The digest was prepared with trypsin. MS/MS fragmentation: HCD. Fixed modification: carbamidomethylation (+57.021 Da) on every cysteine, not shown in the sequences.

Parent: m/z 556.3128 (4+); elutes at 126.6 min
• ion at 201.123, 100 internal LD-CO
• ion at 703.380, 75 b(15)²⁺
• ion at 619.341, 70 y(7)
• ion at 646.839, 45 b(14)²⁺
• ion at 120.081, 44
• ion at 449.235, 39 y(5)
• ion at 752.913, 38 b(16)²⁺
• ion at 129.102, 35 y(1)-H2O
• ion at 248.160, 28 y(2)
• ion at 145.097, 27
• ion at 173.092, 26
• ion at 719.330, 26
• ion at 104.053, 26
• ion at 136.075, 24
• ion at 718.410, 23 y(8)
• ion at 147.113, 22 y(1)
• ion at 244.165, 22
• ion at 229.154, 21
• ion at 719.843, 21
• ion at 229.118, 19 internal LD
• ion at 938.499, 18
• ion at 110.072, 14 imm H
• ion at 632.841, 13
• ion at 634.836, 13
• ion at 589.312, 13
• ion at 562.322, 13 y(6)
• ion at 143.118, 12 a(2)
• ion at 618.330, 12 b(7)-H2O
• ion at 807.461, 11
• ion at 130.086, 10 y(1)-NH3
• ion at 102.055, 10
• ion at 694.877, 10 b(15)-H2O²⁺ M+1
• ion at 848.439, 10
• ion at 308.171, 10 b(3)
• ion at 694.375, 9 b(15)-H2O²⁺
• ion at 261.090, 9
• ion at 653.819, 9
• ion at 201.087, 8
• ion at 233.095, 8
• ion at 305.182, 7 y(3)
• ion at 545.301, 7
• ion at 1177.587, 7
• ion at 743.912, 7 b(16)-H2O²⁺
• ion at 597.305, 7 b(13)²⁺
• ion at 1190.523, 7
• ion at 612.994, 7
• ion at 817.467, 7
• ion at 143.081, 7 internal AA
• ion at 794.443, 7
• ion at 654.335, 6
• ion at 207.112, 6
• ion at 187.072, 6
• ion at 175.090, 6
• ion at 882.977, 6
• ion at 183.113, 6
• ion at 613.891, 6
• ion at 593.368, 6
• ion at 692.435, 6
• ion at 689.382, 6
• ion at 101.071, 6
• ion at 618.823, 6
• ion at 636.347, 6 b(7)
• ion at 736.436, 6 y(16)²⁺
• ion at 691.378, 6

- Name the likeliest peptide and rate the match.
  IGHGGTLDSAARGVLVVGIGSGTK
Match confidence: 99%
Lower-ranked matches: none found

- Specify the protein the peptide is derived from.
  Pseudouridylate synthase TRUB1 (TRUB1, Q8WWH5), residues 114 to 137.

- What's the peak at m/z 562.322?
  That peak, m/z 562.322, is y(6): the last 6 residues (IGSGTK), charge 1+.

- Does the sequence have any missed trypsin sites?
  Missed sites: 1, after R12.

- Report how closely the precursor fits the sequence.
  Error in ppm: +1.9 (calculated m/z 556.3117).